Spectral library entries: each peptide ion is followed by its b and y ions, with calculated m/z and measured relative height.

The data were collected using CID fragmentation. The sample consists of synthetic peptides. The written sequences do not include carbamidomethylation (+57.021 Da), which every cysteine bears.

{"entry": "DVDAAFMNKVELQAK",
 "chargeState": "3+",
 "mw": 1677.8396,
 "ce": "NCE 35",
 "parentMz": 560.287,
 "peaks": [[215.10, 665, "b_2"], [218.15, 15, "y_2"], [230.15, 9, "y_4 2+"], [294.67, 18, "y_5 2+"], [330.13, 217, "b_3"], [344.21, 17, "y_6 2+"], [346.21, 32, "y_3"], [401.17, 195, "b_4"], [408.25, 52, "y_7 2+"], [459.29, 171, "y_4"], [465.27, 108, "y_8 2+"], [472.20, 208, "b_5"], [496.73, 349, "b_9 2+"], [530.79, 187, "y_9 2+"], [546.26, 436, "b_10 2+"], [588.34, 583, "y_5"], [604.33, 716, "y_10 2+"], [610.78, 130, "b_11 2+"], [619.27, 93, "b_6"], [639.85, 972, "y_11 2+"], [675.37, 843, "y_12 2+"], [687.40, 182, "y_6"], [731.36, 36, "b_13 2+"], [732.88, 9999, "y_13 2+"], [750.31, 38, "b_7"], [766.87, 57, "b_14 2+"], [782.41, 19, "y_14 2+"], [864.36, 15, "b_8"], [929.54, 5, "y_8"], [992.45, 122, "b_9"], [1091.52, 15, "b_10"], [1207.65, 1, "y_10"], [1220.56, 4, "b_11"]]}

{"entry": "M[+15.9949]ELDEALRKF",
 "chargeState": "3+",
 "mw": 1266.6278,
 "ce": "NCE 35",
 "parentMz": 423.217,
 "peaks": [[166.09, 1010, "y_1"], [225.64, 207, "y_3 2+"], [277.09, 904, "b_2"], [282.19, 907, "y_4 2+"], [294.18, 323, "y_2"], [317.71, 6459, "y_5 2+"], [382.23, 5200, "y_6 2+"], [390.17, 1617, "b_3"], [439.74, 7826, "y_7 2+"], [450.28, 334, "y_3"], [487.73, 715, "b_8 2+"], [496.28, 9999, "y_8 2+"], [505.20, 1330, "b_4"], [551.78, 1676, "b_9 2+"], [560.80, 3261, "y_9 2+"], [563.37, 569, "y_4"], [634.24, 922, "b_5"], [634.40, 922, "y_5"], [705.28, 67, "b_6"], [763.45, 79, "y_6"], [818.36, 10, "b_7"], [878.47, 35, "y_7"], [974.46, 42, "b_8"]]}

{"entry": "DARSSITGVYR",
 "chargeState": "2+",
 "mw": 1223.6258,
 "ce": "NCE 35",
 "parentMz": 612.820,
 "peaks": [[175.12, 35, "y_1"], [187.07, 12, "b_2"], [259.12, 5, "b_5 2+"], [298.16, 17, "y_5 2+"], [338.18, 69, "y_2"], [343.17, 107, "b_3"], [354.71, 3, "y_6 2+"], [394.70, 6, "b_8 2+"], [398.22, 3, "y_7 2+"], [430.20, 53, "b_4"], [437.25, 27, "y_3"], [441.74, 8, "y_8 2+"], [444.23, 26, "b_9 2+"], [494.27, 131, "y_4"], [517.24, 45, "b_5"], [519.79, 195, "y_9 2+"], [525.76, 20, "b_10 2+"], [555.31, 9999, "y_10 2+"], [595.32, 413, "y_5"], [630.32, 61, "b_6"], [708.40, 118, "y_6"], [731.37, 49, "b_7"], [788.39, 98, "b_8"], [795.44, 211, "y_7"], [882.47, 625, "y_8"], [887.46, 371, "b_9"], [1038.57, 2, "y_9"], [1050.52, 247, "b_10"], [1109.61, 2, "y_10"]]}